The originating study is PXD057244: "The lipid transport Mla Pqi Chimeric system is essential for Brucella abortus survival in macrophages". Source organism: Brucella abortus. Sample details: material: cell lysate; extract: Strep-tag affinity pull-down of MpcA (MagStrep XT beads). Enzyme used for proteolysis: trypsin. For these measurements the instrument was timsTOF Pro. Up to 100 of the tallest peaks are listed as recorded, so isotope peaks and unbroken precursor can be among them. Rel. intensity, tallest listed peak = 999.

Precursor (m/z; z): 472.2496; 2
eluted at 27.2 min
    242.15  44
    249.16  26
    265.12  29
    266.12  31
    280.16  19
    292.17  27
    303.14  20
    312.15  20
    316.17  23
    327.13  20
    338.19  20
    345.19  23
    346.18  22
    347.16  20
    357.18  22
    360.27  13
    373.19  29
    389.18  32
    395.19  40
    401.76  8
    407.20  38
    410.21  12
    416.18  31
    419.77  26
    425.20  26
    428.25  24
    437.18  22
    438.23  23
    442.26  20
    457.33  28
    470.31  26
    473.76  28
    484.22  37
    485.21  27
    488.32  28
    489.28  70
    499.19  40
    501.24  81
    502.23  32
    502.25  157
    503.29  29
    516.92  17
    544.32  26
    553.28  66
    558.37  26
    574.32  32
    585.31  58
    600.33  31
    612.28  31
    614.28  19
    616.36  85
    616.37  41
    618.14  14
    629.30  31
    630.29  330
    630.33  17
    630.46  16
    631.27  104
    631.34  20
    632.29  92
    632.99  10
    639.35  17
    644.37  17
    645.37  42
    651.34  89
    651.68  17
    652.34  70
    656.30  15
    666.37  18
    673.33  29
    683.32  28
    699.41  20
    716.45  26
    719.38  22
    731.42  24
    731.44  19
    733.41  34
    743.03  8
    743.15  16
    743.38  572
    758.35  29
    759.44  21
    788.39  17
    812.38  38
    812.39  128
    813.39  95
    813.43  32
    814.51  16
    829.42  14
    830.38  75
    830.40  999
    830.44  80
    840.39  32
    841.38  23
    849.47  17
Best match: ISIEYYR
Conf.: 99%
Could also be: none in contention
Calculated mass: 942.4811 Da | Mass error: +3.8 ppm | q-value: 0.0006 | Precursor neutral mass: 942.485 Da | Stretches of unproven order: Y6-R7
Marked peaks: [(338.19, "y2"), (407.20, "y6-17^2"), (484.22, "y3-17"), (501.24, "y3"), (612.28, "y4-18"), (630.29, "y4"), (743.38, "y5"), (812.39, "y6-18"), (813.39, "y6-18 M+1"), (830.40, "y6")]